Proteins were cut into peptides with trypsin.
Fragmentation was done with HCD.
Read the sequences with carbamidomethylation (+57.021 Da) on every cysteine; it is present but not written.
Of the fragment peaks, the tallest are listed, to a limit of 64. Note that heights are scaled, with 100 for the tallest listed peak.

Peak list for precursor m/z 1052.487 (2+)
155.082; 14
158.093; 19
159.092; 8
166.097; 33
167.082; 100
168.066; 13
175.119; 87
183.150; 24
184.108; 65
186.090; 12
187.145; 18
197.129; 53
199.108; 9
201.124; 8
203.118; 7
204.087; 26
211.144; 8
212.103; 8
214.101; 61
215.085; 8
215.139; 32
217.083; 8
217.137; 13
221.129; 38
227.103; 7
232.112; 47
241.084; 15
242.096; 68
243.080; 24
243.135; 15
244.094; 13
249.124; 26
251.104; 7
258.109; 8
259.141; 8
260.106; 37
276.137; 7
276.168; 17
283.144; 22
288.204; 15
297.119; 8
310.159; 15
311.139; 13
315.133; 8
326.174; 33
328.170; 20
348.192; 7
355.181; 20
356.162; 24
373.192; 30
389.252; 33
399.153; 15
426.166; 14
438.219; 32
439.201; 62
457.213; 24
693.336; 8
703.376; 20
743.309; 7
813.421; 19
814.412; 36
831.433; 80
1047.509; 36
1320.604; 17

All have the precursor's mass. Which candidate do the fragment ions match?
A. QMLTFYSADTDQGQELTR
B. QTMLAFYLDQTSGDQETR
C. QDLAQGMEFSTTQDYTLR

A; QMLTFYSADTDQGQELTR.

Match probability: 99%
Peak identities:
- 175.119: y1
- 276.168: y2
- 389.252: y3
- 703.376: y6
- 831.433: y7
- 1047.509: y9
- 1320.604: y12
- 260.106: b2
- 373.192: b3
- 158.093: y1-NH3
- 259.141: y2-NH3
- 813.421: y7-H2O
- 814.412: y7-NH3
- 242.096: b2-H2O
- 243.080: b2-NH3
- 355.181: b3-H2O
- 356.162: b3-NH3
- 457.213: b4-NH3
- 232.112: a2
- 187.145: int. LT-CO
- 197.129: int. LT-H2O
- 215.139: int. LT
- 217.083: int. DT
- 221.129: int. TF-CO
- 243.135: int. EL
- 244.094: int. DQ
- 249.124: int. TF
- 251.104: int. YS
- 258.109: int. QE
- 283.144: int. FY-CO
- 297.119: int. GQE-H2O
- 311.139: int. FY
- 315.133: int. GQE